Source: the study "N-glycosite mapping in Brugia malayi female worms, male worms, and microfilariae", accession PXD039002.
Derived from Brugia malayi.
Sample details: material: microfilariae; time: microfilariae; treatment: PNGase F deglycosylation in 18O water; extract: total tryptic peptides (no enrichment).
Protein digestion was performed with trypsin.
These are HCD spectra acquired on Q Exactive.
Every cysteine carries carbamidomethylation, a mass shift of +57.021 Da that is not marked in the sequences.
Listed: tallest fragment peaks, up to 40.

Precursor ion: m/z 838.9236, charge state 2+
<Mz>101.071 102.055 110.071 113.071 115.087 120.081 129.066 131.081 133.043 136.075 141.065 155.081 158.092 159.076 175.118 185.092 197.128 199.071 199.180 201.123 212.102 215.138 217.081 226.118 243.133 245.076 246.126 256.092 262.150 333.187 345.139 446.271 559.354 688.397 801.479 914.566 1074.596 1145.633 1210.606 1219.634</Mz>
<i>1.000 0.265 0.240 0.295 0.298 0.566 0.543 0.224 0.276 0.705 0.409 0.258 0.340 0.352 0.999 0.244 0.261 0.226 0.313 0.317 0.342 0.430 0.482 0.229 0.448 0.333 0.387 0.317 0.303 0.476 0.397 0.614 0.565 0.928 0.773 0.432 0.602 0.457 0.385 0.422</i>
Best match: TDQITELQTIIMDR [probable]
PTMs: none
Calculated monoisotopic mass: 1675.8451 Da
Cleavages seen: 4 of 13
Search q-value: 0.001
Source protein: Bm2806 (Bm2806, A0A0K0J7J4)
Position in protein: 29-42
Species: Brugia malayi
Neutral mass: 1675.833 Da
Fragment assignments: [(101.071, "Imm-Q"), (102.055, "Imm-E"), (158.092, "y(1)-17"), (175.118, "y(1)"), (199.071, "b(2)-18"), (217.081, "b(2)"), (345.139, "b(3)"), (1219.634, "y(10)")]